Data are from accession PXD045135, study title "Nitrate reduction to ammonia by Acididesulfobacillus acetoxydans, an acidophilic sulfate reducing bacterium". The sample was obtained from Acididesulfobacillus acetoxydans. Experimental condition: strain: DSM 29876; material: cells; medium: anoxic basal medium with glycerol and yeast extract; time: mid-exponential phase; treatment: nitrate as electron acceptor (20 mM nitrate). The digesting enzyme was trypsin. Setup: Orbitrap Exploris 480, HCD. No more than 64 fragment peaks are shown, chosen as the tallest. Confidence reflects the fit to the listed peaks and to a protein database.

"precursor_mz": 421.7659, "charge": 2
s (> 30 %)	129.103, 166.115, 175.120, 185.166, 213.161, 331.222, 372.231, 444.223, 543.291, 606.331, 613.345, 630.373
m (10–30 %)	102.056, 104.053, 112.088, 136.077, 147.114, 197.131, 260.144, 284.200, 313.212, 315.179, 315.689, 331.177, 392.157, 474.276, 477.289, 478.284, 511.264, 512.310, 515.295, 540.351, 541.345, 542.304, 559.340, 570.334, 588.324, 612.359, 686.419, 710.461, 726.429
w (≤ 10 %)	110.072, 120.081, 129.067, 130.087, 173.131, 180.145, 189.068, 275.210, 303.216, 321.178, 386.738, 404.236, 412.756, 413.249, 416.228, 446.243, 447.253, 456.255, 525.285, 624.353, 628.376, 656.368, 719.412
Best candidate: VLAIDRR (99%)
Precursor mass error: +4.6 ppm | Explained intensity: 44% | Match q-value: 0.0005 | Species: Acididesulfobacillus acetoxydans | Precursor neutral mass: 841.517 Da | Order not fixed by the main ion series: none
Fragment matches: {"175.120": "y1", "331.222": "y2", "446.243": "y3", "559.340": "y4", "630.373": "y5", "315.689": "y5^2+", "372.231": "y6^2+", "213.161": "b2", "284.200": "b3", "512.310": "b5", "313.212": "y2-H2O", "542.304": "y4-NH3", "612.359": "y5-H2O", "613.345": "y5-NH3", "726.429": "y6-NH3", "185.166": "a2", "412.756": "prec-H2O^2+", "413.249": "prec-NH3^2+", "112.088": "R-NH3 immonium"}